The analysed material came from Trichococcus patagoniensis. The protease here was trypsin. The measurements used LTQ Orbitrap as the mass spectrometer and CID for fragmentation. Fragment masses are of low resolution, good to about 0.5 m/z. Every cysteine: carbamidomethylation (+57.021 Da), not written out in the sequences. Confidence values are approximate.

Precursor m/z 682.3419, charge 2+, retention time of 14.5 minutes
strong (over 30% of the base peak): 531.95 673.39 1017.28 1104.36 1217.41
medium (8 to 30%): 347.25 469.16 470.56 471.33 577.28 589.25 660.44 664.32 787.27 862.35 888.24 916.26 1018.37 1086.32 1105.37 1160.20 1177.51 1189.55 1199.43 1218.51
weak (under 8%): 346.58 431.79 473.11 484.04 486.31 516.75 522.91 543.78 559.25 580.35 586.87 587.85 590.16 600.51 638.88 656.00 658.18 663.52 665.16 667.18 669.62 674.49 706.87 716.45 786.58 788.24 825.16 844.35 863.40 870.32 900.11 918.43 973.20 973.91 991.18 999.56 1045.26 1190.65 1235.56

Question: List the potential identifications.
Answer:
#1 SVDAERETESLK | 0.99

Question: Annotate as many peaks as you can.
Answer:
347.25,y3
431.79,y7(2+)
484.04,b5-H2O
531.95,y9(2+)
559.25,y5-H2O
577.28,y5
589.25,y10(2+)
638.88,y11(2+)
658.18,b6
673.39,precursor-H2O(2+)
787.27,b7
788.24,b7+i
844.35,y7-H2O
862.35,y7
863.40,y7+i
870.32,b8-H2O
888.24,b8
1017.28,b9
1018.37,b9+i
1086.32,b10-H2O
1104.36,b10
1105.37,b10+i
1177.51,y10
1189.55,a11
1199.43,b11-H2O
1217.41,b11
1218.51,b11+i